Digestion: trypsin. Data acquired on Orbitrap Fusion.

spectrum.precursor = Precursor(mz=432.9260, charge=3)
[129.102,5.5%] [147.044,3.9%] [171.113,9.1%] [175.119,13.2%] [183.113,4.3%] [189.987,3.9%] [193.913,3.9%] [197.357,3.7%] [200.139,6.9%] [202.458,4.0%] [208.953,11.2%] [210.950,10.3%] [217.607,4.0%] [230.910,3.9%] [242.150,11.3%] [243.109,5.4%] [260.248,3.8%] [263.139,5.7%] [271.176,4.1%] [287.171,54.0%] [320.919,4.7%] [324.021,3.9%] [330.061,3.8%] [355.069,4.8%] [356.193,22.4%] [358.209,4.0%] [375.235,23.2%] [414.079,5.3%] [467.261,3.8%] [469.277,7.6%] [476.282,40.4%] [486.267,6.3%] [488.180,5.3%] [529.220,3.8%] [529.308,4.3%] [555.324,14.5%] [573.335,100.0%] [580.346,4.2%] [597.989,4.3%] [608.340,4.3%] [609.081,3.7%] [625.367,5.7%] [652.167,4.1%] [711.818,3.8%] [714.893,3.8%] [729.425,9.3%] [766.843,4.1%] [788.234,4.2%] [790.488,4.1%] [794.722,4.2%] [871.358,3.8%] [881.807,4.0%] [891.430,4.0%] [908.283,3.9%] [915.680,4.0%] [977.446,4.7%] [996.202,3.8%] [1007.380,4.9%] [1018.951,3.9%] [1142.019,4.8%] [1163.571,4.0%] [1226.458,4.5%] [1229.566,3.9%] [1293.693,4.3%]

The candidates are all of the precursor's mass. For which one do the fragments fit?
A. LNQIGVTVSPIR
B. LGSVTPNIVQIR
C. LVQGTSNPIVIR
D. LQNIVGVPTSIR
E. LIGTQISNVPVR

D. Matched b and y ions: 4 for A, 3 for B, 1 for C, 10 for D and 1 for E.

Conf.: confident
Peak annotations:
y1 175.119
b2 242.150
internal QN 243.109
y2-NH3 271.176
y5++ 287.171
b3 356.193
y3-NH3 358.209
y3 375.235
b4 469.277
y4 476.282
y5-H2O 555.324
y5 573.335
b6-NH3 608.340
b6 625.367
y7 729.425